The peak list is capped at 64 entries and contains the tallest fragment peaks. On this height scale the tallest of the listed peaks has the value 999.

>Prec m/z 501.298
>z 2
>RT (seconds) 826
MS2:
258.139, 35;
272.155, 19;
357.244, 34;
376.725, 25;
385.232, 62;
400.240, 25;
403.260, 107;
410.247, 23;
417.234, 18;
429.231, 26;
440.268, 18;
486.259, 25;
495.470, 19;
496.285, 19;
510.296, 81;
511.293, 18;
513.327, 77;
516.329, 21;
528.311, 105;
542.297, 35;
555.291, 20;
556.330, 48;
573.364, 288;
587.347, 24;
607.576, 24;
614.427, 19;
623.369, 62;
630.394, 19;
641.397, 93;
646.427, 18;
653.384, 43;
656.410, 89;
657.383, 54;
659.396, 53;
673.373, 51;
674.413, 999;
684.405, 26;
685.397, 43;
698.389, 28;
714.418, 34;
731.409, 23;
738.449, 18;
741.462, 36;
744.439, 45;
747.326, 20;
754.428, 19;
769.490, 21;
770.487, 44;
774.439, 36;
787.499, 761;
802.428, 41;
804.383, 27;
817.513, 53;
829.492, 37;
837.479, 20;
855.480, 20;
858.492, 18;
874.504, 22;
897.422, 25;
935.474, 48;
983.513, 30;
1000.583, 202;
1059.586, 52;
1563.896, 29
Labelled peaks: {"403.260": "y3+", "573.364": "y5+", "674.413": "y6+", "787.499": "y7+", "429.231": "b4+", "486.259": "b5+", "855.480": "b8+", "258.139": "y2-NH3+", "556.330": "y5-NH3+", "656.410": "y6-H2O+", "657.383": "y6-NH3+", "769.490": "y7-H2O+", "770.487": "y7-NH3+", "837.479": "b8-H2O+", "272.155": "internal ITG"}
Call: DVITGLKQK (firm)
Modifications: none
Order not shown by the fragments: D1-V2, K7-Q8

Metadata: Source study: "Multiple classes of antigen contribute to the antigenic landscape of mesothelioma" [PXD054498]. Taxon: Homo sapiens. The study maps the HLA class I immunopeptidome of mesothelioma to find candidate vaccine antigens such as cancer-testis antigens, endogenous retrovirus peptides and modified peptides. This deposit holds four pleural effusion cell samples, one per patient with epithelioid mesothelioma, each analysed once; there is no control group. Sample details: material: pleural effusion cells; clinical group: epithelioid malignant pleural mesothelioma; extract: HLA class I peptides (W6/32 immunoprecipitation). Undigested sample; no protease applied. The spectra were recorded on Bruker Daltonics timsTOF series.